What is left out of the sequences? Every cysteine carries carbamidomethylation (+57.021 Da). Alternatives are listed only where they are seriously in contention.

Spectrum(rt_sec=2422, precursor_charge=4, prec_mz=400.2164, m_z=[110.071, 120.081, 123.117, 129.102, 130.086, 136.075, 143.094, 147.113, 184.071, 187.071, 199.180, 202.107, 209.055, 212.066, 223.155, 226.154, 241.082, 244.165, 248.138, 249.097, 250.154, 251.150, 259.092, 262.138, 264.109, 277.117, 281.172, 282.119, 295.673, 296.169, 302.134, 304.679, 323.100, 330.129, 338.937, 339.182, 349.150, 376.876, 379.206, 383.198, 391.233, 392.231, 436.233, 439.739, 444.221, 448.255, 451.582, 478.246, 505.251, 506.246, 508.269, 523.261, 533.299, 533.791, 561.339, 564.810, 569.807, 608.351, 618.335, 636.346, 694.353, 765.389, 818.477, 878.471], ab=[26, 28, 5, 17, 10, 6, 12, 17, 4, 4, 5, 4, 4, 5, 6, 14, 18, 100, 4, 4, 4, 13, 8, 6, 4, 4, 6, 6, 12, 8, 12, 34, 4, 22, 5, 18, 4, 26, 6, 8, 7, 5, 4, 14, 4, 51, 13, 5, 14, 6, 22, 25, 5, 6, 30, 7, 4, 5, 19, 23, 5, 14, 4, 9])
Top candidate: NNQLLHLAFREDK
ID confidence: 99%
Calculated monoisotopic mass: 1596.8372 Da
Error: -0.5 ppm
Matched intensity: 29%
From protein: Protein rogdi homolog (Rogdi, Q3TDK6)
Position in protein: 94-106
Protein's organism: Mus musculus
Order taken from the database: N1-L4, F9-E11
Peak identities: 110.071 -> immonium H | 120.081 -> immonium F | 129.102 -> y1-H2O+ | 130.086 -> y1-NH3+ | 147.113 -> y1+ | 212.066 -> b2-NH3+ | 262.138 -> y2+ | 339.182 -> y8+++ | 376.876 -> y9+++ | 383.198 -> y6++ | 439.739 -> y7++ | 508.269 -> y8++ | 564.810 -> y9++ | 694.353 -> y5+ | 765.389 -> y6+ | 878.471 -> y7+
Probable co-eluting peptide: LQHGSILGFPK/3 at m/z 399.56, with 244.165 -> y2+ | 379.206 -> b3+ | 391.233 -> y3+ | 436.233 -> b4+ | 448.255 -> y4+ | 523.261 -> b5+ | 561.339 -> y5+ | 636.346 -> b6+ | 818.477 -> y8+

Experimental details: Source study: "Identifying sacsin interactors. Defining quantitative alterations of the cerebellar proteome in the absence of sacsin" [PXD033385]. The study covers Homo sapiens and Mus musculus. Experimental condition: strain: C57BL/6; material: cerebellum; genotype: Sacs knockout; extract: whole tissue lysate (8 M urea); method: Orbitrap Exploris 480. The proteins were cleaved with trypsin. MS/MS fragmentation: HCD.